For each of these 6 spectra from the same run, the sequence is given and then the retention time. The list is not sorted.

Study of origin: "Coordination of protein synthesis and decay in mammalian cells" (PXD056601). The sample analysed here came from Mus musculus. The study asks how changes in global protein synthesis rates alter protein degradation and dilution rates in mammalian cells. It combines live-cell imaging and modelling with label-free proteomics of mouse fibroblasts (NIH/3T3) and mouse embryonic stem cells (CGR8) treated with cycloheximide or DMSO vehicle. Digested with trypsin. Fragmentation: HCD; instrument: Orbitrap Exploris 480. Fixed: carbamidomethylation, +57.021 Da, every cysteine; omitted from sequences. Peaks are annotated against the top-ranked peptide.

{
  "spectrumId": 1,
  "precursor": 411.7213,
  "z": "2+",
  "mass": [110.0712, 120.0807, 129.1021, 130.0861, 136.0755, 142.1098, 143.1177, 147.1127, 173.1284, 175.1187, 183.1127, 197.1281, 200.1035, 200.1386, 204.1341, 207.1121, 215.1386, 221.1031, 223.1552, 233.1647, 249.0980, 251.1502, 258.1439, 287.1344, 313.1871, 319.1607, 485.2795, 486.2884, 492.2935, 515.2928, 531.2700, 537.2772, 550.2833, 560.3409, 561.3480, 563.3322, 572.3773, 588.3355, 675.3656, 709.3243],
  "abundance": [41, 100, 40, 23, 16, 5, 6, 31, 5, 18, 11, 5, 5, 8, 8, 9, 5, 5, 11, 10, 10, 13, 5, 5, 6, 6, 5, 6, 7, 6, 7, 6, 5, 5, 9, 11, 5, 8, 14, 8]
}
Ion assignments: y1 at 147.1127, y5 at 588.3355, y6 at 675.3656, y1-H2O at 129.1021, y1-NH3 at 130.0861, y2-H2O at 258.1439, a2 at 207.1121, SAQ internal at 287.1344, AQL internal at 313.1871, immonium F at 120.0807
Top candidate: FSAQLEK
ID confidence: 95%
Elution time: 56.7 minutes

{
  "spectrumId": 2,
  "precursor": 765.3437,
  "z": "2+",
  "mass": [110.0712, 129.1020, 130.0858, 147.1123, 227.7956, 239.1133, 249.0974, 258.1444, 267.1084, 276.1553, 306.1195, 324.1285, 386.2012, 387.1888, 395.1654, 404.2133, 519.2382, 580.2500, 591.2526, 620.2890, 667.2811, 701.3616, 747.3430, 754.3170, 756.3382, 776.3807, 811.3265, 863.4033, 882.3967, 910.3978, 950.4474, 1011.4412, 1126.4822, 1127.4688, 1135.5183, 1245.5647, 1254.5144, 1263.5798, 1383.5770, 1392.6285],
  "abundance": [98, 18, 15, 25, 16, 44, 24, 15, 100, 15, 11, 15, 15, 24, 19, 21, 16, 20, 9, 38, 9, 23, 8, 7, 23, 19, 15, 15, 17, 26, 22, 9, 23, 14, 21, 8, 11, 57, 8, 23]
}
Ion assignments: y1 at 147.1123, y2 at 276.1553, y3 at 404.2133, y4 at 519.2382, y5 at 620.2890, y7 at 776.3807, y8 at 863.4033, y9 at 950.4474, y11 at 1135.5183, y13 at 1263.5798, y14 at 1392.6285, b2 at 267.1084, b3 at 324.1285, b4 at 395.1654, b6 at 580.2500, b7 at 667.2811, b8 at 754.3170, b9 at 811.3265, b10 at 910.3978, b11 at 1011.4412, b12 at 1126.4822, b13 at 1254.5144, b14 at 1383.5770, y1-H2O at 129.1020, y1-NH3 at 130.0858, y2-H2O at 258.1444, y3-H2O at 386.2012, y3-NH3 at 387.1888, y13-H2O at 1245.5647, b2-H2O at 249.0974, b3-H2O at 306.1195, a2 at 239.1133, p-H2O++ at 756.3382, immonium H at 110.0712
Top candidate: HEGAGQSSGVTDQEK
ID confidence: 99%
Elution time: 31.9 minutes

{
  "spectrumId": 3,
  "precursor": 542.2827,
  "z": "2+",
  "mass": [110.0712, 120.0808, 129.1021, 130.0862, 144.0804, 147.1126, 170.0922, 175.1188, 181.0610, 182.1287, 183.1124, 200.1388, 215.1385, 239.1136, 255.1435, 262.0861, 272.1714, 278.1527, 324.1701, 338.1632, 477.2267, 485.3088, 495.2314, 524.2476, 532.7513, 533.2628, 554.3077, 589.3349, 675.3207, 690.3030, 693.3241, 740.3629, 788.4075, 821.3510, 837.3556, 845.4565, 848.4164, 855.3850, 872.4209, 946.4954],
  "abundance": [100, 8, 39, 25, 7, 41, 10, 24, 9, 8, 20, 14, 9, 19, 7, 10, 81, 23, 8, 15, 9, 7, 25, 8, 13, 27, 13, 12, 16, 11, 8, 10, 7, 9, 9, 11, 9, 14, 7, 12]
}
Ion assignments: y1 at 147.1126, y2 at 278.1527, y5 at 589.3349, y8 at 845.4565, y9 at 946.4954, b2 at 239.1136, b5 at 495.2314, b7 at 693.3241, y1-H2O at 129.1021, y1-NH3 at 130.0862, b5-H2O at 477.2267, b7-H2O at 675.3207, b7-H2O++ at 338.1632, b8-H2O at 788.4075, TI internal at 215.1385, immonium H at 110.0712
Top candidate: HTAANPTIMK
ID confidence: 99%
Elution time: 43.7 minutes

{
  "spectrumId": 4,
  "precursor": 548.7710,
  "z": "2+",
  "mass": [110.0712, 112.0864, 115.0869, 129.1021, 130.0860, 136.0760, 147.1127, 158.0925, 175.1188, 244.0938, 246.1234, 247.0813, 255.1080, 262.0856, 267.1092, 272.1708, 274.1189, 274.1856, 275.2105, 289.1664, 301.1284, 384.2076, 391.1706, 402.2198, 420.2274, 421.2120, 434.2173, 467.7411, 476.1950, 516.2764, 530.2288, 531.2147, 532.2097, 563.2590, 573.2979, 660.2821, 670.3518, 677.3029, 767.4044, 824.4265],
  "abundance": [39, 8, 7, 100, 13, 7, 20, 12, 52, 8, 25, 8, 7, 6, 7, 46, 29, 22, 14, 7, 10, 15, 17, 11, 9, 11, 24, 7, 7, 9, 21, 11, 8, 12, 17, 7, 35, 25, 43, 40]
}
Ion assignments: y1 at 147.1127, y5 at 516.2764, y6 at 573.2979, y7 at 670.3518, y8 at 767.4044, y8++ at 384.2076, y9 at 824.4265, y1-H2O at 129.1021, y1-NH3 at 130.0860, y10-H2O++ at 467.7411, b3-H2O at 255.1080, b7-H2O at 563.2590
Top candidate: GSQGPPGPTGNK
ID confidence: 99%
Elution time: 35.2 minutes

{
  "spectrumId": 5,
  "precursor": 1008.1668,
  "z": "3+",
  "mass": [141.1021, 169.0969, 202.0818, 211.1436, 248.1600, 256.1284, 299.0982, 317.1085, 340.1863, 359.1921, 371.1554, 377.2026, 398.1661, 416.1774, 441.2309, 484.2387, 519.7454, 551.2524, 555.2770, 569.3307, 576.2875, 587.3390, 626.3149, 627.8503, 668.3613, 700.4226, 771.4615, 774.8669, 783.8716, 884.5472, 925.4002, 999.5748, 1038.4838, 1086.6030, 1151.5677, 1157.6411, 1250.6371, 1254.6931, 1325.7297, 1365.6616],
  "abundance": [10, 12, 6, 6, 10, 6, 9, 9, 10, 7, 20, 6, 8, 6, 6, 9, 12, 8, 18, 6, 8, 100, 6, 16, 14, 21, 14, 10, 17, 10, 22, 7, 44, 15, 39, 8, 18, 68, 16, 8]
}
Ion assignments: y2 at 248.1600, y3 at 377.2026, y5 at 587.3390, y6 at 700.4226, y7 at 771.4615, y8 at 884.5472, y9 at 999.5748, y10 at 1086.6030, y11 at 1157.6411, y12 at 1254.6931, y12++ at 627.8503, y13 at 1325.7297, b5 at 551.2524, b9 at 925.4002, b10 at 1038.4838, b10++ at 519.7454, b11 at 1151.5677, b11++ at 576.2875, b12 at 1250.6371, b13 at 1365.6616, b15++ at 783.8716, y3-H2O at 359.1921, y5-H2O at 569.3307, b15-H2O++ at 774.8669, AP-CO internal at 141.1021, AP internal at 169.0969, NS internal at 202.0818, LP internal at 211.1436, PAS internal at 256.1284, DNS-H2O internal at 299.0982, DNS internal at 317.1085, PLE internal at 340.1863, PASD internal at 371.1554, VDNS internal at 416.1774, PLET internal at 441.2309, PASDL internal at 484.2387, PASDLA internal at 555.2770
Top candidate: NADLHSGTELIVDNSMAPASDLALPLETK
ID confidence: 99%
Elution time: 121.0 minutes

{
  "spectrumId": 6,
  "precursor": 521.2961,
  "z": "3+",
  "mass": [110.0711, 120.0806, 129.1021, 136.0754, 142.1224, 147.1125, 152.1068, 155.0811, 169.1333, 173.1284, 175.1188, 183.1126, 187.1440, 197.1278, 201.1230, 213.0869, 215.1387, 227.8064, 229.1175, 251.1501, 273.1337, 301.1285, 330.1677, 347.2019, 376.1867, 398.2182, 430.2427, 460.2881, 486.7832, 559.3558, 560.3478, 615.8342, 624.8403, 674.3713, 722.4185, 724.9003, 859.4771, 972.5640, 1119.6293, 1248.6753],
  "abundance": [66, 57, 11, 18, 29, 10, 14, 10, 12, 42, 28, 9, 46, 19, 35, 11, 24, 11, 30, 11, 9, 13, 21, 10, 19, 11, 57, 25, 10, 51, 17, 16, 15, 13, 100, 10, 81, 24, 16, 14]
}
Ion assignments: y1 at 175.1188, y3 at 347.2019, y4 at 460.2881, y5 at 559.3558, y6 at 722.4185, y7 at 859.4771, y7++ at 430.2427, y8 at 972.5640, y8++ at 486.7832, y9 at 1119.6293, y10 at 1248.6753, y10++ at 624.8403, y11++ at 674.3713, y12++ at 724.9003, b2 at 215.1387, y10-H2O++ at 615.8342, b2-H2O at 197.1278, a2 at 187.1440, TV-CO internal at 173.1284, TV-H2O internal at 183.1126, TV internal at 201.1230, VE internal at 229.1175, LH internal at 251.1501, HY-CO internal at 273.1337, HY internal at 301.1285, TVE internal at 330.1677, VEF internal at 376.1867, FLH internal at 398.2182, immonium H at 110.0711, immonium F at 120.0806, immonium Y at 136.0754
Top candidate: LTVEFLHYVITAR
ID confidence: 99%
Elution time: 120.2 minutes